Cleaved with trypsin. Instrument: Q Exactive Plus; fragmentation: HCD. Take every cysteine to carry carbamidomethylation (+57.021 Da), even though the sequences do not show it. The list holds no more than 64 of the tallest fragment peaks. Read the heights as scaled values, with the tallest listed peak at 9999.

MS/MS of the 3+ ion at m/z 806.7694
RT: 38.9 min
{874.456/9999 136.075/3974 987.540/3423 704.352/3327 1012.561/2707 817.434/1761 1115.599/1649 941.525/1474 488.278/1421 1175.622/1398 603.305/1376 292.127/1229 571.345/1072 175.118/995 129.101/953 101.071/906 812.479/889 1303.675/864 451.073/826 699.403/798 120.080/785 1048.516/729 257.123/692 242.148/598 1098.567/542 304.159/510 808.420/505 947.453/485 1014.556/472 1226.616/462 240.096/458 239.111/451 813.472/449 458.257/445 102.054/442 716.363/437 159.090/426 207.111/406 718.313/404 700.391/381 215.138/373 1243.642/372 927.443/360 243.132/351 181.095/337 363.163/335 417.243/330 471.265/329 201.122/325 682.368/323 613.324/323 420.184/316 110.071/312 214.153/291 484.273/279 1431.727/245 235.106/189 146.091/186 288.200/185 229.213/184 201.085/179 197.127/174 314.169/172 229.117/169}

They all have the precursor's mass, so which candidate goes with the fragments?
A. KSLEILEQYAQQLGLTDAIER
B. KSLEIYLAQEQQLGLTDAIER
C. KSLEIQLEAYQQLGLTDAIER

C fits best.

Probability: 0.99
Fragment annotation: y1 (175.118), y2 (304.159), y3 (417.243), y4 (488.278), y5 (603.305), y6 (704.352), y7 (817.434), y8 (874.456), y9 (987.540), y10 (1115.599), y11 (1243.642), b4 (458.257), b5 (571.345), b6 (699.403), b7 (812.479), b8 (941.525), b8 2+ (471.265), b9 (1012.561), b10 (1175.622), b11 (1303.675), b12 (1431.727), y10-NH3 (1098.567), y11-NH3 (1226.616), y11-H2O 2+ (613.324), b6-NH3 (682.368), internal LT-H2O (197.127), internal EA (201.085), internal SL (201.122), internal AY-CO (207.111), internal IQ-CO (214.153), internal LT (215.138), internal AY (235.106), internal IQ (242.148), internal LE (243.132), internal QQ (257.123), internal YQ (292.127), internal LEA (314.169), internal AYQ (363.163), internal YQQ (420.184), internal LEIQ (484.273), imm Q (101.071), imm E (102.054), imm Y (136.075)